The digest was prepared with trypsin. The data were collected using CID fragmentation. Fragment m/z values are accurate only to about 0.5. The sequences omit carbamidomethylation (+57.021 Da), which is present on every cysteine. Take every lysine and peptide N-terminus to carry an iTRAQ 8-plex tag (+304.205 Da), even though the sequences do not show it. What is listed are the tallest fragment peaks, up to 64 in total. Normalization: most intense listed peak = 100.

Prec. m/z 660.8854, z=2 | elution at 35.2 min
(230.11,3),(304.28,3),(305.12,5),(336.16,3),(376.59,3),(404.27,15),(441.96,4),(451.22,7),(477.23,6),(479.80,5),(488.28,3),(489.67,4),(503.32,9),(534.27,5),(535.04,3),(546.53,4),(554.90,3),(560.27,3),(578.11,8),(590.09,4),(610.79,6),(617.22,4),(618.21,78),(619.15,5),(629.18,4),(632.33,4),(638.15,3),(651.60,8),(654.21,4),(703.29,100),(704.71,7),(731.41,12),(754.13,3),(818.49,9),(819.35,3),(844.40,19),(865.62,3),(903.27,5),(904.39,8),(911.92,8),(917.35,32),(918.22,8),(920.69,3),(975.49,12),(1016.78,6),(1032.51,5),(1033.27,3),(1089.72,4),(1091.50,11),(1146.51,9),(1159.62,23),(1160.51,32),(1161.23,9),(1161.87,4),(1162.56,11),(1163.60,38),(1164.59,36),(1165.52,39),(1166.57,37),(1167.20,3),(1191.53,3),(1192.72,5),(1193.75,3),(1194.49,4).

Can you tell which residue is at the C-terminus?
R (arginine).

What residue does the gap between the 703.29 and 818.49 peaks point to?
For a gap of 115.20, the match is aspartate (D), with residue mass 115.03.

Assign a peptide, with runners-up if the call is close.
1) VVDLLMGGGR - 0.99

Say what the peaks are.
  703.29 y7
  618.21 b3
  917.35 y9
  844.40 b5
  404.27 b1
  731.41 b4
  975.49 b6
  1146.51 b9
  503.32 b2
  818.49 y8
  651.60 prec-H2O++
  918.22 y9 M+1
  477.23 y5
  619.15 b3 M+1
  1032.51 b7
  1089.72 b8
  819.35 y8 M+1

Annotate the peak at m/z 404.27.
m/z 404.27 is assigned as b1, that is, the first residue (V), charge 1+.

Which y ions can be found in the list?
y5, y7, y8 and y9.

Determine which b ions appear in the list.
b1, b2, b3, b4, b5, b6, b7, b8 and b9.